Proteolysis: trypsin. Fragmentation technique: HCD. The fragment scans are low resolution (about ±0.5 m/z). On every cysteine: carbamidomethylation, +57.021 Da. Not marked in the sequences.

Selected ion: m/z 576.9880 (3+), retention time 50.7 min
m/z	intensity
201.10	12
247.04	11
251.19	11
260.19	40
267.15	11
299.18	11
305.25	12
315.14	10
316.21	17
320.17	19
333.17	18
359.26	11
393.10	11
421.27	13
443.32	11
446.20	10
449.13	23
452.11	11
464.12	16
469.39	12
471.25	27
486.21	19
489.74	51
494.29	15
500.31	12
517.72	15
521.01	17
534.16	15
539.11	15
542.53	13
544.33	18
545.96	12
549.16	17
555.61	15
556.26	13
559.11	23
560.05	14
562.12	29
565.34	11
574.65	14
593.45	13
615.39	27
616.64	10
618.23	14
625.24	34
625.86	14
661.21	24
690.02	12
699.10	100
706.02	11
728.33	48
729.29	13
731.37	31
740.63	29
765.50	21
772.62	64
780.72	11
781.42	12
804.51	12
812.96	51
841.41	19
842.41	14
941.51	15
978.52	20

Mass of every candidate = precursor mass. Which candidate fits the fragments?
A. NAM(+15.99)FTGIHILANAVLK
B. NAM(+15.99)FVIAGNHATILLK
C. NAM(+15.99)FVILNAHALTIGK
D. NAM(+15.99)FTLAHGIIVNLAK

It's A: NAM(+15.99)FTGIHILANAVLK. Totals of matched b and y ions: 16 for A, 6 for B, 4 for C and 9 for D.

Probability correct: 0.99
Fragment matches: 260.19: y2+, 315.14: b3-H2O+, 333.17: b3+, 359.26: y3+, 421.27: y8++, 489.74: y9++, 544.33: y5+, 593.45: b11++, 615.39: y6+, 625.24: y12++, 699.10: y13++, 728.33: y7+, 729.29: y7+ 13C, 772.62: y14++, 841.41: y8+, 978.52: y9+